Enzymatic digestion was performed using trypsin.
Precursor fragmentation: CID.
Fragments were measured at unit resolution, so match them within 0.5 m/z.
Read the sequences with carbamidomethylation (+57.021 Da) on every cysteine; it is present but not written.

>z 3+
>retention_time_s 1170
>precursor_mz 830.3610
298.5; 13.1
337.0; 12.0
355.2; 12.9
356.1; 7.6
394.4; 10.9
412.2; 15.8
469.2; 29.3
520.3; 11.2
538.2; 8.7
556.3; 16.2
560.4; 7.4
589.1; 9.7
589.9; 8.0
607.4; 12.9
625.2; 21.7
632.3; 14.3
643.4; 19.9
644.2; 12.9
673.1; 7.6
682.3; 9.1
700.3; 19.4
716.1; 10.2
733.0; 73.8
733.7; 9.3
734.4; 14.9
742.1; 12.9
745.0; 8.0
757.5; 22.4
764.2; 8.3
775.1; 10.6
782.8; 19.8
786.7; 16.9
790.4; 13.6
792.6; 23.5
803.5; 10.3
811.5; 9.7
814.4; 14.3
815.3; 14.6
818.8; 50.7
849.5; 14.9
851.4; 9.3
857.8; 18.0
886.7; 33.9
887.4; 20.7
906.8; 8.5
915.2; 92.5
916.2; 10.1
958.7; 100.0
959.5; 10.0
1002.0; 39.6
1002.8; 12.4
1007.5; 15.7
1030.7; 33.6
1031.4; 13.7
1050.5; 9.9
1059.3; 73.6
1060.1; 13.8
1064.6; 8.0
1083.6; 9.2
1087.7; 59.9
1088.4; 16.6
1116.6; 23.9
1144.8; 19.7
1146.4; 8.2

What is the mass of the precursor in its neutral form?
Multiplying (m/z − 1.00728) by 3 gives a neutral mass of 2488.061 Da.

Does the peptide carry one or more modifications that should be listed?
No reportable modification.

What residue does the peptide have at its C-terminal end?
Lysine, symbol K.

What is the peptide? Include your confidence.
  GGSGGGGGSSGGSYGGSSGGGRGGSSSGGGGVK, firm, 99%

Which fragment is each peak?
b6-18 at 355.2 | b7-18 at 412.2 | b8-18 at 469.2 | b9-18 at 556.3 | y14(2+) at 560.4 | y16(2+) at 632.3 | y19(2+) at 733.0 | y10 or y31(3+) at 792.6 | y20(2+) at 814.4 | y11 or b23(2+) at 849.5 | y21(2+) at 857.8 | y22(2+) at 886.7 | y23(2+) at 915.2 | y24(2+) at 958.7 | y25(2+) at 1002.0 | y26(2+) at 1030.7 | y27(2+) at 1059.3 | b15-18 at 1064.6 | y28(2+) at 1087.7 | y30(2+) at 1144.8

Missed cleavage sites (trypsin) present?
The chain stayed uncut after R22, which makes 1.